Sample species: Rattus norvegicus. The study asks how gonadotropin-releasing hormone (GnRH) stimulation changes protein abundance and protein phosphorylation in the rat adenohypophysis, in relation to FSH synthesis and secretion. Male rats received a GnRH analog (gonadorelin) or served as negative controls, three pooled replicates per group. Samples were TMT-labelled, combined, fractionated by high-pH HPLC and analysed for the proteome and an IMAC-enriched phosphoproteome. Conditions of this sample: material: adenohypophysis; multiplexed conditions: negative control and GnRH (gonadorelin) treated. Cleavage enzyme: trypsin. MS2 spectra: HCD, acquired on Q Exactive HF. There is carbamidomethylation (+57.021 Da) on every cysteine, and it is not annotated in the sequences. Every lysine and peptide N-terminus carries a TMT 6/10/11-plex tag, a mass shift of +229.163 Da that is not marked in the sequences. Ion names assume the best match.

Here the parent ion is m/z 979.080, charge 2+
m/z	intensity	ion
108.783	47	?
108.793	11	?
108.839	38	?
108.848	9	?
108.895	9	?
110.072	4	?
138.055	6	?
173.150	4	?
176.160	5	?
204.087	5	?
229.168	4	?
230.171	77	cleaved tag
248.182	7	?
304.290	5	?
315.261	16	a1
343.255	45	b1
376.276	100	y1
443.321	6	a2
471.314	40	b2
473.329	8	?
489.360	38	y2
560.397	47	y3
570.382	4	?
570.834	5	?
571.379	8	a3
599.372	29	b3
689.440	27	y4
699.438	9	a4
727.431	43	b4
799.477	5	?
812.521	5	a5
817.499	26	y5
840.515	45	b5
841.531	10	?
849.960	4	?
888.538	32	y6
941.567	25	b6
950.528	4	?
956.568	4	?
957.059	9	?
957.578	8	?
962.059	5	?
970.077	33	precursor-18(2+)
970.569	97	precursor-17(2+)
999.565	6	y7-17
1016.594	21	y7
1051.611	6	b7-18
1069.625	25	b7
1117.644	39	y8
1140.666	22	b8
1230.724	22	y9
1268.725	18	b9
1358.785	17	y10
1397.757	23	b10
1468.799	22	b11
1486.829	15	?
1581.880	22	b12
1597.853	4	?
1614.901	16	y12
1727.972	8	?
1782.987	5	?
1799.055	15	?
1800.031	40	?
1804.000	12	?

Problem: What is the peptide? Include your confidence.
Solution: LQQQLTQAQEALK
Match probability: 0.99

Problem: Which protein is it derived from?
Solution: Transducin beta-like protein 2 (Tbl2, A6J0E6), residues 423 to 435.

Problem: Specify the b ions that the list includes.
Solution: b1, b2, b3, b4, b5, b6, b7, b8, b9, b10, b11 and b12.

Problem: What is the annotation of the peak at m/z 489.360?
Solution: The ion at m/z 489.360 is y2, corresponding to the last 2 residues (LK), charge 1+.

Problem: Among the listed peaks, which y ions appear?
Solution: y1, y2, y3, y4, y5, y6, y7, y8, y9, y10 and y12.